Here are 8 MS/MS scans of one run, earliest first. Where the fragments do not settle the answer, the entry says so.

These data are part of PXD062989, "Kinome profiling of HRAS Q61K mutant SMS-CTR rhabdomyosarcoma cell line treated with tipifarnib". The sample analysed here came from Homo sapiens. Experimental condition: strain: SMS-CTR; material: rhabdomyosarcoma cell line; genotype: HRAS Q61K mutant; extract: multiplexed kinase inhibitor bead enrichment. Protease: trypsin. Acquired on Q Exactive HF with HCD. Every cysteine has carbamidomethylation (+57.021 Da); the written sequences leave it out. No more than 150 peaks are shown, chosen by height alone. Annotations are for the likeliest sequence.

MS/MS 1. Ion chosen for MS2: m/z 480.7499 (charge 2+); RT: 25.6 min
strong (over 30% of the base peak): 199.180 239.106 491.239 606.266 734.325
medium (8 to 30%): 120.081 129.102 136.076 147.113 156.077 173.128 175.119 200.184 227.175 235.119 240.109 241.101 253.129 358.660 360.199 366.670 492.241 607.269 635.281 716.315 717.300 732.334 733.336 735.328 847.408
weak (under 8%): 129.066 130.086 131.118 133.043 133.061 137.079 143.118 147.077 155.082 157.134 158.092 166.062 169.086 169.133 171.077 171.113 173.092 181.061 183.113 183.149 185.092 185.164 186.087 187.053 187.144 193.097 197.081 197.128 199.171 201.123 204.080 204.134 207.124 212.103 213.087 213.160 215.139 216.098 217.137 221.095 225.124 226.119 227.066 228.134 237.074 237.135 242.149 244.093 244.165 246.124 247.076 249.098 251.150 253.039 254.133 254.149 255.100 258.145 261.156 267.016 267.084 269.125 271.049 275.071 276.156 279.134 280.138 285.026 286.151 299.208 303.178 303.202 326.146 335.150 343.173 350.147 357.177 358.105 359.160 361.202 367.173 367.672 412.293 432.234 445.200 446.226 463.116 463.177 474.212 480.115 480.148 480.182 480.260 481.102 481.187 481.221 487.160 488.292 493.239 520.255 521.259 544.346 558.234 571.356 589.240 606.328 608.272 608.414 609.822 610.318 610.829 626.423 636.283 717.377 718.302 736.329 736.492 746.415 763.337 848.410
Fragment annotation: 175.119 y1 | 303.178 y2 | 360.199 y3 | 491.239 y4 | 246.124 y4²⁺ | 606.266 y5 | 734.325 y6 | 847.408 y7 | 227.175 b2 | 158.092 y1-NH3 | 286.151 y2-NH3 | 343.173 y3-NH3 | 474.212 y4-NH3 | 589.240 y5-NH3 | 716.315 y6-H2O | 717.300 y6-NH3 | 358.660 y6-H2O²⁺ | 199.180 a2 | 186.087 int GQ | 216.098 int QD-CO | 242.149 int LQ | 244.093 int QD | 247.076 int DM | 357.177 int LQD | 200.184 a2 isotope | 359.160 y6-H2O²⁺ isotope | 361.202 y3 isotope | 492.241 y4 isotope | 607.269 y5 isotope | 608.272 y5 2nd isotope | 718.302 y6-NH3 isotope | 735.328 y6 isotope | 736.329 y6 2nd isotope | 848.410 y7 isotope
Sequences that fit: {"LLQDMGQR": 0.99}

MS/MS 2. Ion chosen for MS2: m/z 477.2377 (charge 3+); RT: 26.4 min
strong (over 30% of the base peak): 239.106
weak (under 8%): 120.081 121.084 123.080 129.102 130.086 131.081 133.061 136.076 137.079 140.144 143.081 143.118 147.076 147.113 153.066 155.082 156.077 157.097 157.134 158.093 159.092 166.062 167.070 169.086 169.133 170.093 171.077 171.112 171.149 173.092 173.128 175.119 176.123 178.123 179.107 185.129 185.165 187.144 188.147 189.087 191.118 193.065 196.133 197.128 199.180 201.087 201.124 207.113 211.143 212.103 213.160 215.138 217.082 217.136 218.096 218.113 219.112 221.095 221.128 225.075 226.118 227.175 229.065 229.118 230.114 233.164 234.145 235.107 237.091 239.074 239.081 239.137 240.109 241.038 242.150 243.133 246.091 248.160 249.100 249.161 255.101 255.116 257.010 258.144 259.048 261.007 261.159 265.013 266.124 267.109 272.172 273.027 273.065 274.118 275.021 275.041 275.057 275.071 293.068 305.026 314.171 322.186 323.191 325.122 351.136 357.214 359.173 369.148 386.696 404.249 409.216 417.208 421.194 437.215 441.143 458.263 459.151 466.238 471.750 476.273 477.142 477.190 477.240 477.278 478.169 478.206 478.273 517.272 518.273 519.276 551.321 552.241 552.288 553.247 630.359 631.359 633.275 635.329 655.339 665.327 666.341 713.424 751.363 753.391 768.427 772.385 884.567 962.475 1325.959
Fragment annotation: nothing assigned
Sequences that fit: none found

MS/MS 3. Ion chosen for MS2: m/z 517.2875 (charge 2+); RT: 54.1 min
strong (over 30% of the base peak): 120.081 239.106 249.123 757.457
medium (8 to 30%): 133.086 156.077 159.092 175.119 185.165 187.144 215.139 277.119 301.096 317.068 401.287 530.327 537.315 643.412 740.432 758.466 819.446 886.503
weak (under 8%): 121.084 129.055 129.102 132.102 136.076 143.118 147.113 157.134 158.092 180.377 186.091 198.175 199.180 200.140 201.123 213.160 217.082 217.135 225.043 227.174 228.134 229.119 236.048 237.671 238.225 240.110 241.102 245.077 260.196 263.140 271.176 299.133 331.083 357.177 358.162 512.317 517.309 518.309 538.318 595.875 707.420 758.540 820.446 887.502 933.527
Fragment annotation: 175.119 y1 | 401.287 y3 | 530.327 y4 | 643.412 y5 | 757.457 y6 | 886.503 y7 | 277.119 b2 | 158.092 y1-NH3 | 271.176 y2-NH3 | 512.317 y4-H2O | 740.432 y6-NH3 | 249.123 a2 | 199.180 int II-CO | 200.140 int NL-CO | 227.174 int II | 228.134 int NL | 357.177 int ENL | 120.081 Imm-F | 121.084 Imm-F isotope | 758.466 y6 isotope | 887.502 y7 isotope
Sequences that fit: {"FENLEIIR": 0.99}

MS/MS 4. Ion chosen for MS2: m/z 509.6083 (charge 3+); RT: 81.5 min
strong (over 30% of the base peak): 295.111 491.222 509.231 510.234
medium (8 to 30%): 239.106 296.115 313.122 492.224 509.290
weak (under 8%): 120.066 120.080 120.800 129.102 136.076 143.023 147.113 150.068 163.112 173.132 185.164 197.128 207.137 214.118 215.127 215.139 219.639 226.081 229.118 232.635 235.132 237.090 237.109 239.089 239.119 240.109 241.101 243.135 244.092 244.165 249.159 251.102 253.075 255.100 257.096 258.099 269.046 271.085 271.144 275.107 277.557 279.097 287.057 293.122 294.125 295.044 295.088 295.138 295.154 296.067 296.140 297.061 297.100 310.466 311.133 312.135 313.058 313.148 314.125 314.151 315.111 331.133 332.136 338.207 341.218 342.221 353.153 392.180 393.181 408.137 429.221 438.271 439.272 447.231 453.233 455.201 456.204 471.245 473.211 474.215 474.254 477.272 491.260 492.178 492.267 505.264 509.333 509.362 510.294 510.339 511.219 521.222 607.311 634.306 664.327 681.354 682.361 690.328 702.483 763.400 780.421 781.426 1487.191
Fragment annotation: 147.113 y1 | 244.165 y2 | 341.218 y3 | 438.271 y4 | 219.639 y4²⁺ | 681.354 y6 | 780.421 y7 | 243.135 b2 | 471.245 b4 | 634.306 b5 | 129.102 y1-H2O | 664.327 y6-NH3 | 763.400 y7-NH3 | 338.207 b3-H2O | 453.233 b4-H2O | 215.139 a2 | 136.076 Imm-Y | 342.221 y3 isotope | 439.272 y4 isotope | 682.361 y6 isotope | 781.426 y7 isotope
Sequences that fit: {"ELLDYIVNEPPPK": 0.80, "other": 0.20}

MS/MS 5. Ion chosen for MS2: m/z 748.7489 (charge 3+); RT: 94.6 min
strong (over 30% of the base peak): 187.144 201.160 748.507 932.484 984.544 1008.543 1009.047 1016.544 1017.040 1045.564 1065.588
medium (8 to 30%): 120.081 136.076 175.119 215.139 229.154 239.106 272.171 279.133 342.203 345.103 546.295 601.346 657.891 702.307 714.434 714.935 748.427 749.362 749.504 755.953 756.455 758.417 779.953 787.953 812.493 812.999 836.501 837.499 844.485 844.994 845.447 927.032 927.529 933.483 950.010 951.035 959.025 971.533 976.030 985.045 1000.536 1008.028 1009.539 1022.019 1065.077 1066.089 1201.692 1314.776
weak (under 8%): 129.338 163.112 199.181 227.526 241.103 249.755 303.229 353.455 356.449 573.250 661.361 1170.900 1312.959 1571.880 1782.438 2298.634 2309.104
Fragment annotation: 1201.692 y10 | 601.346 y10²⁺ | 1314.776 y11 | 657.891 y11²⁺ | 714.434 y12²⁺ | 984.544 b17²⁺ | 976.030 b17-NH3²⁺ | 748.427 p³⁺ | 714.935 y12²⁺ isotope | 985.045 b17²⁺ isotope
Sequences that fit: {"QVEAMEKLINLTDILKQEK selected as M+1": 0.50, "other": 0.50}

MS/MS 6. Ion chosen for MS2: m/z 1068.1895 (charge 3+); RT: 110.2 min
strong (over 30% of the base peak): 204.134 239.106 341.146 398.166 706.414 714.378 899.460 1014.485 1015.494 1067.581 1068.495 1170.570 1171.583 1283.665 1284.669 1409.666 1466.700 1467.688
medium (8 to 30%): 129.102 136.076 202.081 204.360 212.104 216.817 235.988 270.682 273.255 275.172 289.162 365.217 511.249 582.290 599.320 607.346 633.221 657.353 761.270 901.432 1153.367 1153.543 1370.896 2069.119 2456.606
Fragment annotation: 204.134 y2 | 657.353 y6 | 714.378 y7 | 899.460 y9 | 1014.485 y10 | 1170.570 y12 | 1283.665 y13 | 706.414 b7 | 1409.666 b14 | 1466.700 b15 | 129.102 y1-H2O | 1153.543 y12-NH3 | 212.104 int PN | 341.146 int DAGP | 365.217 int PGPL | 511.249 int PNLEG | 607.346 int PGPLEI | 633.221 int PSGM[Oxidation]ED | 1015.494 y10 isotope | 1171.583 y12 isotope | 1284.669 y13 isotope
Sequences that fit: {"VPGPLEIPSGM[Oxidation]EDAGPGADIIGVN[Deamidated]GQGPNLEGK": 0.90}

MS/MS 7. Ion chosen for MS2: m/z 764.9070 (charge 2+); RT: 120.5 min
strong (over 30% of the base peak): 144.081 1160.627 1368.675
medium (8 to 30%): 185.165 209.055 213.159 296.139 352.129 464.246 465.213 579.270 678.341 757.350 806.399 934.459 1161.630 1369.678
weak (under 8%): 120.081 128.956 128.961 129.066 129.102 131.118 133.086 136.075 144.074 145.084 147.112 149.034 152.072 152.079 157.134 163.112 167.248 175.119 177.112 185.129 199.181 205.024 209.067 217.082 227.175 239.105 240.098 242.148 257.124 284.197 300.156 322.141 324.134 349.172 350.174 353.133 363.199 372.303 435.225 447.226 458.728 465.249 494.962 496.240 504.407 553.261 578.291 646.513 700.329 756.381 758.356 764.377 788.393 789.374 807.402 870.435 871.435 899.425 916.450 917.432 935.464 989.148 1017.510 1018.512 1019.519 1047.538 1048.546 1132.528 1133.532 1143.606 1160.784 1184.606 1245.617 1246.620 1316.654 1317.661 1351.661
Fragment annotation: 147.112 y1 | 349.172 y3 | 496.240 y4 | 553.261 y5 | 700.329 y6 | 757.350 y7 | 870.435 y8 | 1017.510 y9 | 1132.528 y10 | 1245.617 y11 | 1316.654 y12 | 213.159 b2 | 284.197 b3 | 129.102 y1-H2O | 185.165 a2 | 120.081 Imm-F | 350.174 y3 isotope | 758.356 y7 isotope | 871.435 y8 isotope | 1018.512 y9 isotope | 1019.519 y9 2nd isotope | 1133.532 y10 isotope | 1246.620 y11 isotope | 1317.661 y12 isotope
Sequences that fit: {"VIALDFLGFGFSDK": 0.99}

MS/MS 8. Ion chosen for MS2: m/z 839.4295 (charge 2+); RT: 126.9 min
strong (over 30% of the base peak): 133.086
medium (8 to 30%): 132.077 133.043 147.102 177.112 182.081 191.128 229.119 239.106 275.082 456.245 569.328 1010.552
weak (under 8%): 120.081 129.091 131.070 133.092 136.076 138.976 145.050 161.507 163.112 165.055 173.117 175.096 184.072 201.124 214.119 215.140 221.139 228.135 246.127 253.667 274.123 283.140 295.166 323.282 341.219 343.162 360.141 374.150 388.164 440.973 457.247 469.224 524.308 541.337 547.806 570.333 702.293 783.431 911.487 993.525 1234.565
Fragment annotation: 182.081 y1 | 295.166 y2 | 229.119 b2 | 456.245 b4 | 569.328 b5 | 911.487 b8 | 1010.552 b9 | 993.525 b9-NH3 | 201.124 a2 | 541.337 a5 | 341.219 int INL | 343.162 int DIN | 374.150 int VNC | 388.164 int NCL | 133.043 Imm-C(cam) | 136.076 Imm-Y | 457.247 b4 isotope | 570.333 b5 isotope
Sequences that fit: {"LDINLLDNVVNCLY": 0.99}